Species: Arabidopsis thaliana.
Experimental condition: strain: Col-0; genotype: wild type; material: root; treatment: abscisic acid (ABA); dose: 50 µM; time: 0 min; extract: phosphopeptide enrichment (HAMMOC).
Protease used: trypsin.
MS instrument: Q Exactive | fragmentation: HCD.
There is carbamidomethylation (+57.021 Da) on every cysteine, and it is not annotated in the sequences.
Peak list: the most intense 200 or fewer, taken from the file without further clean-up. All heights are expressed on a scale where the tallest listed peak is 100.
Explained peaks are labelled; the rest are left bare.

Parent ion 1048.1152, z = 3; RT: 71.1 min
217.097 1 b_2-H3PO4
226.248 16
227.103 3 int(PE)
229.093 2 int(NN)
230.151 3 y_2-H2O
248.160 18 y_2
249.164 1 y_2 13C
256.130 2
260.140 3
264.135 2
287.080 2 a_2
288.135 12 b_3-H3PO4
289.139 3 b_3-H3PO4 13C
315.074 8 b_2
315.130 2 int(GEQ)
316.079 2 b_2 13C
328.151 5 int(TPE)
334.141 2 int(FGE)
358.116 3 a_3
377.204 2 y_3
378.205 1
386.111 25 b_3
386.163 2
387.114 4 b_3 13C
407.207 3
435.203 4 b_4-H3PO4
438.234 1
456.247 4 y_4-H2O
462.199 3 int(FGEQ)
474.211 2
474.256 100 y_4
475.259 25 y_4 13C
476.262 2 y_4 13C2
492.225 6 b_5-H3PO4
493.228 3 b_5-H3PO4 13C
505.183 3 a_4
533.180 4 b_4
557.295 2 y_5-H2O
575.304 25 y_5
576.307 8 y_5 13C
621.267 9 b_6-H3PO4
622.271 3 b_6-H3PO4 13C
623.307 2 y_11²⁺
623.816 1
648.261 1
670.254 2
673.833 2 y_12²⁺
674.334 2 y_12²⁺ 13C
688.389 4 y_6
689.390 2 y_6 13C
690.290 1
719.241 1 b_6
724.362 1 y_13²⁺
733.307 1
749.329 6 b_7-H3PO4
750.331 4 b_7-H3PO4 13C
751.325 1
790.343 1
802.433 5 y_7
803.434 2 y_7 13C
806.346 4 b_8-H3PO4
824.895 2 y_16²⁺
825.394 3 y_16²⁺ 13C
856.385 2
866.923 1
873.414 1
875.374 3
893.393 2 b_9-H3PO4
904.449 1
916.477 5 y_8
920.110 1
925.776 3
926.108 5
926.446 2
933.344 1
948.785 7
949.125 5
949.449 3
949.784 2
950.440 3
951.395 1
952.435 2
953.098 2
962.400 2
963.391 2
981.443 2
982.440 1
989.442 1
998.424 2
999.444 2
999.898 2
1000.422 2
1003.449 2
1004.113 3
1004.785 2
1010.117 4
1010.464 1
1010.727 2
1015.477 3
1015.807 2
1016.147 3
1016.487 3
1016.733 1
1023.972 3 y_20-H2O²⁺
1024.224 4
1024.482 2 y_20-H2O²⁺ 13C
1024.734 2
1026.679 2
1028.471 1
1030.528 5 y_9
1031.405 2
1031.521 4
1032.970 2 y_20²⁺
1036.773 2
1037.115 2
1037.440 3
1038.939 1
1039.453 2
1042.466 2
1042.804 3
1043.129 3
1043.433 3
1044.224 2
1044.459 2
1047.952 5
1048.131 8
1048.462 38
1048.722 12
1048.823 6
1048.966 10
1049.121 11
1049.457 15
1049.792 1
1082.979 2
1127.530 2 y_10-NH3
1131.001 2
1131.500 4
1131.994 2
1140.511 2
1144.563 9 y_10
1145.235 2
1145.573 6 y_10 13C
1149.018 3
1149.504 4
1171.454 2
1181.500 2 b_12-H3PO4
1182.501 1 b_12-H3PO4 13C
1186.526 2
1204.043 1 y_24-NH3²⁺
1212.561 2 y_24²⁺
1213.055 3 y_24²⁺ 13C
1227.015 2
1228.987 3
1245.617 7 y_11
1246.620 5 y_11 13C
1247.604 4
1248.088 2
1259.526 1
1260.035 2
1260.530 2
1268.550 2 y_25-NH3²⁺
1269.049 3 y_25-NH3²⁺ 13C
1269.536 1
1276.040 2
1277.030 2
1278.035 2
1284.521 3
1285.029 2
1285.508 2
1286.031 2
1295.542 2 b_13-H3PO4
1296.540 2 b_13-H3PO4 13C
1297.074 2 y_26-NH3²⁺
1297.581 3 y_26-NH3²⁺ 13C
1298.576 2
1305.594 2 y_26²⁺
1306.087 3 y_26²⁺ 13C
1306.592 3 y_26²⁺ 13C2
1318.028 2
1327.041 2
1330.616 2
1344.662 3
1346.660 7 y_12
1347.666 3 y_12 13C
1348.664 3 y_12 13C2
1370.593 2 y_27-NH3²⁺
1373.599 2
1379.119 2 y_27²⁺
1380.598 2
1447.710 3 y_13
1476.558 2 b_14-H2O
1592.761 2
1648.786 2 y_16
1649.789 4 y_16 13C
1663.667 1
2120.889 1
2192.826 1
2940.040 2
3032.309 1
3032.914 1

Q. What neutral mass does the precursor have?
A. 3141.324 Da, the result of (m/z minus 1.00728) times 3.

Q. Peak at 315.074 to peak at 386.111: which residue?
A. Here the gap is 71.037, a match for alanine (A) with its residue mass of 71.037.

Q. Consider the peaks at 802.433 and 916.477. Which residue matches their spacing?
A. The distance between the peaks is 114.044, which fits the residue mass of asparagine (N), 114.043.

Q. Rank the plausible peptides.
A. S(ph)FAFGEQGSSSNNTGGSTTTNNNNLTPETK
Match confidence: near certain, 99%